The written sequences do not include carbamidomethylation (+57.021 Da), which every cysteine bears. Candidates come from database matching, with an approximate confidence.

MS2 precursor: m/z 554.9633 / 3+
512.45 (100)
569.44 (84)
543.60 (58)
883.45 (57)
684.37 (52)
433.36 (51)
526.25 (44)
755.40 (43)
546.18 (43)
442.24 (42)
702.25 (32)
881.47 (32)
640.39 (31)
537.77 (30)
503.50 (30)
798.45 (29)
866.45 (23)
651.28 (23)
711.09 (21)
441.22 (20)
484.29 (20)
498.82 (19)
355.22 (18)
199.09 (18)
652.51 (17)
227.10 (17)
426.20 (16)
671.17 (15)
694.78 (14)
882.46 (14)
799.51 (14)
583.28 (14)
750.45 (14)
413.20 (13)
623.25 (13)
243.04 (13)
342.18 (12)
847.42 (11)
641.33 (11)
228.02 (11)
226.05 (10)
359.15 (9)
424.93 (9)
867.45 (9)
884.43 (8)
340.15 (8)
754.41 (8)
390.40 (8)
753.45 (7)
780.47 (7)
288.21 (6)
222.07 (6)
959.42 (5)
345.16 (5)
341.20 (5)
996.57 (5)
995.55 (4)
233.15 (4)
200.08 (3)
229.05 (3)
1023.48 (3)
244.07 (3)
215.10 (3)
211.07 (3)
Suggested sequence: NQVALNPQNTVFDAK[Label:2H(4)], 0.99
Formula: C72H111[2H]4N21O24 | Error: +0.3 ppm | Intensity explained: 44% | Cleavages seen: 10 of 14 | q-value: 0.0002 | Protein's organism: Homo sapiens | Residues whose order the peaks leave open: N1-Q2, P7-Q8, F12-D13, A14-K15
Peak identities: 222.07 y2, 484.29 y4, 583.28 y5, 684.37 y6, 798.45 y7, 1023.48 y9, 512.45 y9^2, 569.44 y10^2, 711.09 y13^2, 243.04 b2, 342.18 b3, 413.20 b4, 526.25 b5, 640.39 b6, 433.36 b8^2, 780.47 y7-18, 226.05 b2-17, 623.25 b6-17, 847.42 b8-18, 215.10 a2, 641.33 b6+i, 799.51 y7+i

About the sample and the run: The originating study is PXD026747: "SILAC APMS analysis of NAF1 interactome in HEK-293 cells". Origin (species): Homo sapiens. Conditions of this sample: strain: Flp-In T-REx 293; material: cells; time: 3 h induction. Proteins were proteolysed with trypsin. MS used: LTQ Orbitrap Elite. The fragment scans are low resolution (about ±0.5 m/z).